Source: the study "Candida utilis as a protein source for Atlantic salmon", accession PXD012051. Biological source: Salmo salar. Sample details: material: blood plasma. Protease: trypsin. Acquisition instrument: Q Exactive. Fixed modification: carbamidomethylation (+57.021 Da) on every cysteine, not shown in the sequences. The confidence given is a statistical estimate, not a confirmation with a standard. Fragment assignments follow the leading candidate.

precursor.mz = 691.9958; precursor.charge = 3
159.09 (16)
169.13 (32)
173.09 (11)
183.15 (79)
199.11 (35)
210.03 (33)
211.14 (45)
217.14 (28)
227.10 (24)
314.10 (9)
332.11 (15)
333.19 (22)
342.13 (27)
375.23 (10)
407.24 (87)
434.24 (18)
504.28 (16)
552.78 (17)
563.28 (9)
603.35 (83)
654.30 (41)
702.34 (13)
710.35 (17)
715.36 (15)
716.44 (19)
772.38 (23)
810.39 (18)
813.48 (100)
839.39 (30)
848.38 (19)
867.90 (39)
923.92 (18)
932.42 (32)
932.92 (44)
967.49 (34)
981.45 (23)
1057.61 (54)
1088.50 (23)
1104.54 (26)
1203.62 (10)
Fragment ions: 159.09 is imm. W, 183.15 is a2, 211.14 is b2, 314.10 is EDS-H2O internal, 332.11 is EDS internal, 333.19 is y2, 342.13 is PED internal, 434.24 is y3, 552.78 is y8++, 563.28 is y4, 654.30 is y16+++, 702.34 is y11++, 710.35 is y5, 810.39 is y13++, 839.39 is y6, 867.90 is y14++, 923.92 is y15-NH3++, 932.42 is y15++, 932.92 is y15++ M+1, 967.49 is y7, 1104.54 is y8, 1203.62 is y9
Candidate: LPEDSEAEVHKEFETWK (confidence 99%)
Modified residues: none; Molecular formula: C93H136N22O32; Theoretical neutral mass: 2072.9691 Da; Precursor mass error: -1.7 ppm; Intensity explained: 48%; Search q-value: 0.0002; Protein match: Cystein proteinase inhibitor protein salarin (salarin, Q70SU8); Location: 22-38; Organism: Salmo salar; Observed mass: 2072.966 Da; Termini: one end was not made by the enzyme; Order taken from the database: S5-E6, A7-E8, W16-K17